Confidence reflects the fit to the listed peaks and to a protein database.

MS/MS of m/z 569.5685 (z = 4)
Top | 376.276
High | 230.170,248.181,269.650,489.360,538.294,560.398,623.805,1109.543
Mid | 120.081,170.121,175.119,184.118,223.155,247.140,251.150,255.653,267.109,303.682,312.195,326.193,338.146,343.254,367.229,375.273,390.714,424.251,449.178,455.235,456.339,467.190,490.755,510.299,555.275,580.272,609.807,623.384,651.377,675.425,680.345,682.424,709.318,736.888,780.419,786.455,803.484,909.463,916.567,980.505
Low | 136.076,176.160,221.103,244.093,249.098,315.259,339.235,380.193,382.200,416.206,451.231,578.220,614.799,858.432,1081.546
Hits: {"[TMT6plex]-HGNLEEAEHLLQDAIK[TMT6plex]": "firm, 99%"}
PTMs: a TMT 6/10/11-plex tag on the N-terminus and a TMT 6/10/11-plex tag on K16; Elemental formula: C94[13C]8H165N25[15N]2O31; Monoisotopic mass: 2274.2374 Da; Intensity explained: 80%; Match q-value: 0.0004; From protein: Pre-mRNA-processing factor 39 (PRPF39, Q86UA1); Precursor neutral mass: 2274.245 Da; Residues whose order the peaks leave open: none
Labelled peaks: 184.118: b1²⁺, 223.155: internal HL-CO, 230.170: intact tag, 244.093: internal QD, 249.098: internal EH-H2O, 251.150: internal HL, 267.109: internal EH, 269.650: b3²⁺, 326.193: b4²⁺, 338.146: internal AEH, 339.235: a1, 367.229: b1, 376.276: y1, 380.193: internal EHL, 382.200: b5-NH3²⁺, 390.714: b5²⁺, 416.206: b9³⁺, 424.251: b2, 451.231: internal AEHL, 455.235: b6²⁺, 467.190: internal EAEH, 489.360: y2, 490.755: b7²⁺, 510.299: a3, 538.294: b3, 555.275: b8²⁺, 560.398: y3, 614.799: b9-H2O²⁺, 623.384: a4, 623.805: b9²⁺, 651.377: b4, 675.425: y4, 680.345: b10²⁺, 736.888: b11²⁺, 780.419: b5, 786.455: y5-NH3, 803.484: y5, 858.432: b13²⁺, 909.463: b6, 916.567: y6, 980.505: b7, 1081.546: a8, 1109.543: b8

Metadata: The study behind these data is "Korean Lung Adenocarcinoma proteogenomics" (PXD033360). The material is from Homo sapiens. Conditions of this sample: material: lung tissue; clinical group: never-smoker lung adenocarcinoma without EGFR or ALK alteration; extract: tryptic peptides, high-pH reversed-phase fraction, global proteome; fraction: 2. The enzyme used for digestion was trypsin. Data were collected with HCD fragmentation on Q Exactive.